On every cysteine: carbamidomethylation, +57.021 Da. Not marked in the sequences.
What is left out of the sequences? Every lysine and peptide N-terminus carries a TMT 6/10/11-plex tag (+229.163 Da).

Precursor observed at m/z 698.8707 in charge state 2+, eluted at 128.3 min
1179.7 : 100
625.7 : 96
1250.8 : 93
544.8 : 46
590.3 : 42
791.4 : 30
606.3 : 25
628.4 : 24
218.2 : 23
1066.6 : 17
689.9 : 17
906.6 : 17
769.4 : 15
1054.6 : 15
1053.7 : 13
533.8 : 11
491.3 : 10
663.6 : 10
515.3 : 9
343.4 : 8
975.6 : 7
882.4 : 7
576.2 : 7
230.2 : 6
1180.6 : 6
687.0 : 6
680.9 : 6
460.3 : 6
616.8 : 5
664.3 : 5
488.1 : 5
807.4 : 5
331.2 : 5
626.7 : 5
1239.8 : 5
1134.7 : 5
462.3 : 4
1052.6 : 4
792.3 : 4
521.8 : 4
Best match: ATLLYDCIAQ (confident)
Mass error: -0.2 ppm
Protein's organism: Paratrimastix pyriformis
Neutral mass: 1395.727 Da
Peptide ends: one end was not made by the enzyme
Residues whose order the peaks leave open: A1-L3
Interpreted peaks: b8 1179.7 | b9 1250.8 | b5 791.4 | y5 606.3 | b4 628.4 | y2 218.2 | b7 1066.6 | prec-H2O++ 689.9 | b6 906.6 | y6 769.4 | y4 491.3 | b3 515.3 | y7 882.4 | b8 M+1 1180.6 | y3 331.2 | b5 M+1 792.3

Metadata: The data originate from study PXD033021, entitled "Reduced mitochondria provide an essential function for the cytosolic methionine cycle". The material is from Paratrimastix pyriformis. Conditions of this sample: material: cells; tmt channels: differential centrifugation subcellular fractions (LOPIT). Protease: trypsin. Instrument: Orbitrap Fusion; fragmentation: CID. MS2 resolution: low (0.5 m/z tolerance).